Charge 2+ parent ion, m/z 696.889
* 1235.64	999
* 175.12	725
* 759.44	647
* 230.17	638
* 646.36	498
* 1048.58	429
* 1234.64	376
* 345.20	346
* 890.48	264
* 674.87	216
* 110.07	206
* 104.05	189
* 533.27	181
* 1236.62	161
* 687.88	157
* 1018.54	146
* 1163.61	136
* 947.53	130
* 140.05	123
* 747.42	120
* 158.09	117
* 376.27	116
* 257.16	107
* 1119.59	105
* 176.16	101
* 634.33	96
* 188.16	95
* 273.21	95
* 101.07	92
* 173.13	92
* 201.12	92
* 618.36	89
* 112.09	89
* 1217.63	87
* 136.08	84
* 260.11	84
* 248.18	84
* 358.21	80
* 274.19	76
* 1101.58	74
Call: [+229.1629]-DTSLIMQTVR, firm, 99%
Formula: C56[13C]4H106N15[15N]O19S
Order not fixed by the main ion series: none
Peaks accounted for: 175.12 (y1); 274.19 (y2); 634.33 (y5); 747.42 (y6); 947.53 (y8); 1048.58 (y9); 345.20 (b1); 533.27 (b3); 646.36 (b4); 759.44 (b5); 890.48 (b6); 1018.54 (b7); 1119.59 (b8); 158.09 (y1-NH3); 257.16 (y2-NH3); 358.21 (y3-NH3); 1101.58 (b8-H2O); 618.36 (a4); 687.88 (parent-H2O^2); 173.13 (internal SL-CO); 201.12 (internal SL); 260.11 (internal MQ); 101.07 (Q immonium); 104.05 (M immonium); 112.09 (R-NH3 immonium); 230.17 (intact tag)

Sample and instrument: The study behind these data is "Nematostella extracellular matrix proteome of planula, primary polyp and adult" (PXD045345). The sample analysed here came from Nematostella vectensis. Recorded for this sample: material: decellularized mesoglea (extracellular matrix). Proteins were digested with trypsin. The spectra were recorded on Q Exactive.